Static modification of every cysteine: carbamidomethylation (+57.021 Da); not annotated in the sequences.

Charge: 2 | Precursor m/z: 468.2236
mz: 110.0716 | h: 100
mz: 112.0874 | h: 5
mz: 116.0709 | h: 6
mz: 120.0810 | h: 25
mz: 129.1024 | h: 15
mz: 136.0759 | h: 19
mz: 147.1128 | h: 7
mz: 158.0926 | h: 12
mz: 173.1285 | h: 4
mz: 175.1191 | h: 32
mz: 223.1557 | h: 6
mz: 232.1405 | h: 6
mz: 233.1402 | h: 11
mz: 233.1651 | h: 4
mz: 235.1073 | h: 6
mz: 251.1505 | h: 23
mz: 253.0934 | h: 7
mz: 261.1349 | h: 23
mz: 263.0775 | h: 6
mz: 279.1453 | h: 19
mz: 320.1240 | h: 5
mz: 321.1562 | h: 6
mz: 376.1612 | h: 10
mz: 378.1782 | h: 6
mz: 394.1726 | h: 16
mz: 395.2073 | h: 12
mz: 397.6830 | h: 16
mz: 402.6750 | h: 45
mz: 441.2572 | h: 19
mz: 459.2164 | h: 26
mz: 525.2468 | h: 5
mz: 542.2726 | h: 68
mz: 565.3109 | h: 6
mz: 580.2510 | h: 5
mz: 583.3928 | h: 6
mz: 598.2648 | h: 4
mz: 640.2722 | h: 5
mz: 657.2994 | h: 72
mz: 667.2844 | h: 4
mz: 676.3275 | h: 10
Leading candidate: [Formyl]-LHDFGYR (confidence 0.90)
Elemental formula: C43H58N12O12
Mass error: +3.1 ppm
Explained intensity: 76%
Cleavages seen: 6 of 6
Protein: Nicotinamide phosphoribosyltransferase (NAMPT, P43490)
Organism: Homo sapiens
Measured neutral mass: 934.433 Da
Order not shown by the fragments: none
Peak identities: 175.1191 (y1); 395.2073 (y3); 542.2726 (y4); 657.2994 (y5); 397.6830 (y6 2+); 279.1453 (b2); 394.1726 (b3); 598.2648 (b5); 158.0926 (y1-NH3); 321.1562 (y2-NH3); 378.1782 (y3-NH3); 525.2468 (y4-NH3); 640.2722 (y5-NH3); 261.1349 (b2-H2O); 376.1612 (b3-H2O); 580.2510 (b5-H2O); 251.1505 (a2); 459.2164 (parent-H2O 2+); 253.0934 (internal HD); 320.1240 (internal DFG); 110.0716 (immonium H); 112.0874 (immonium R-NH3); 120.0810 (immonium F); 136.0759 (immonium Y)

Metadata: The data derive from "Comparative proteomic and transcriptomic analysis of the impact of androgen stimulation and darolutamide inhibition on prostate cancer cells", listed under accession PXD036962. This one is from Homo sapiens. Androgen-sensitive VCaP prostate cancer cells were stimulated with the synthetic androgen R1881 and treated with the AR antagonist darolutamide, and profiled by label-free proteomics at two time points. The study compares protein responses with transcript responses to androgen stimulation and AR inhibition. Experimental condition: strain: VCaP; material: prostate cancer cell line. Digestion was done with trypsin. Instrument = Q Exactive Plus; fragmentation = HCD.